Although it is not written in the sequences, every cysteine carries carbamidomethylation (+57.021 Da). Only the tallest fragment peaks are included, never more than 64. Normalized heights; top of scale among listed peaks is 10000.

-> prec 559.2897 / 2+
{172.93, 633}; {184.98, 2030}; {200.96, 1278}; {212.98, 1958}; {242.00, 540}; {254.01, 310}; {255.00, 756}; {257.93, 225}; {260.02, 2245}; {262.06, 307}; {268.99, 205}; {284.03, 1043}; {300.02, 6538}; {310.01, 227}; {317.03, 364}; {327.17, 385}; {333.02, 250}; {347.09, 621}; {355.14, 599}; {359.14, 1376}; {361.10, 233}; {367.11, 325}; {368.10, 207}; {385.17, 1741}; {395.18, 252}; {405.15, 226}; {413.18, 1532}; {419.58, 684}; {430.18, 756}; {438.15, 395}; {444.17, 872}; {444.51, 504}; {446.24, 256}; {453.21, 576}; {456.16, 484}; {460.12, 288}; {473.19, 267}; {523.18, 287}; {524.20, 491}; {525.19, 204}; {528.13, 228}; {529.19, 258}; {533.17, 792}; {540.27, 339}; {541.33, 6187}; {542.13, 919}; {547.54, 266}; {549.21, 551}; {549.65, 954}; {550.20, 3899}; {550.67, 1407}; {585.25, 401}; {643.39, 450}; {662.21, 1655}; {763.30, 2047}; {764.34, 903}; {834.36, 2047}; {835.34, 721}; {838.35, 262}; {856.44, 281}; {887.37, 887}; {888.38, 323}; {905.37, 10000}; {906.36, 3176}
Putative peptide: LVAATEDGVDK
Conf.: 99%
Also possible: nothing close
Mods: none | Monoisotopic mass: 1116.5663 Da | Intensity explained: 50% | Backbone bonds with an ion: 7 of 10 | Precursor neutral mass: 1116.565 Da | Order taken from the database: L1-V2, D7-G8, D10-K11
Peak labels: 262.06 y2, 361.10 y3, 533.17 y5, 662.21 y6, 763.30 y7, 834.36 y8, 905.37 y9, 212.98 b2, 284.03 b3, 355.14 b4, 456.16 b5, 585.25 b6, 856.44 b9, 887.37 y9-18, 444.17 y9-18^2+, 438.15 b5-18, 838.35 b9-18, 184.98 a2, 327.17 a4, 550.20 precursor-18^2+, 764.34 y7 isotope, 835.34 y8 isotope, 906.36 y9 isotope

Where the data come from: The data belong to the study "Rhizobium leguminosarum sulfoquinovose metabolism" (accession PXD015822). Material from Rhizobium cf. leguminosarum was analysed. Proteolytic enzyme: trypsin. Peptides were fragmented with CID and the spectra were recorded on LTQ Orbitrap Elite. The fragment scans are low resolution (about ±0.5 m/z).